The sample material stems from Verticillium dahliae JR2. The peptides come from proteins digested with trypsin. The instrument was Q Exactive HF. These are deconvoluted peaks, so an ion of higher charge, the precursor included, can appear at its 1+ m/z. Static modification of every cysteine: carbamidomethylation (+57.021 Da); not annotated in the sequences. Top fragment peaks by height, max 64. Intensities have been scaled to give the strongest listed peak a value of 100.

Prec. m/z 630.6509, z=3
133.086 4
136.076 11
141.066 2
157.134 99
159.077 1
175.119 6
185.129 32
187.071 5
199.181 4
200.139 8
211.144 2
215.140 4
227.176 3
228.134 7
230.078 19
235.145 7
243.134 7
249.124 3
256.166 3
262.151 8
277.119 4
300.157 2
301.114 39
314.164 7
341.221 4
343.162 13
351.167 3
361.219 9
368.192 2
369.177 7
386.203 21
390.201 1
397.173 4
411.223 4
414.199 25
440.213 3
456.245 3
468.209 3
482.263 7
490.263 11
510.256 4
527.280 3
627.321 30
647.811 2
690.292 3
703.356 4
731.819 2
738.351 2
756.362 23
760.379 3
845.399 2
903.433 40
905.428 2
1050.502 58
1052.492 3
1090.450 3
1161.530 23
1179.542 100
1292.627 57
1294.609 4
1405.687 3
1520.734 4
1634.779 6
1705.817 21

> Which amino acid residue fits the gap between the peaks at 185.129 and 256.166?
The match is alanine (A): gap 71.037, residue mass 71.037.

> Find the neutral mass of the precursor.
(m/z − 1.00728) × 3 = 1888.931 Da.

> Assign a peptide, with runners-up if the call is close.
1. AIADNLIEFFEHEVSR	0.99

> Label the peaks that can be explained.
157.134 is a2+; 159.077 is int(AD-CO); 175.119 is y1+; 185.129 is b2+; 187.071 is int(AD); 199.181 is int(LI-CO); 200.139 is int(NL-CO); 215.140 is int(IE-CO); 227.176 is int(LI); 228.134 is int(NL); 230.078 is int(DN); 243.134 is int(IE); 249.124 is int(EF-CO); 256.166 is b3+; 262.151 is y2+; 277.119 is int(EF); 300.157 is int(IAD); 301.114 is int(ADN); 314.164 is y5++; 341.221 is int(NLI); 343.162 is int(DNL); 361.219 is y3+; 390.201 is int(IEF); 414.199 is int(IADN); 456.245 is int(DNLI); 468.209 is b5-NH3+; 490.263 is y4+; 627.321 is y5+; 703.356 is y11++; 738.351 is y6-H2O+; 756.362 is y6+; 760.379 is y12++; 903.433 is y7+; 1050.502 is y8+; 1161.530 is y9-H2O+; 1179.542 is y9+; 1292.627 is y10+; 1634.779 is y13+; 1705.817 is y14+

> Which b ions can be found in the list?
b2 and b3.

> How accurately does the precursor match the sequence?
The calculated m/z equals 630.6513; accordingly, the error equals -0.6 ppm.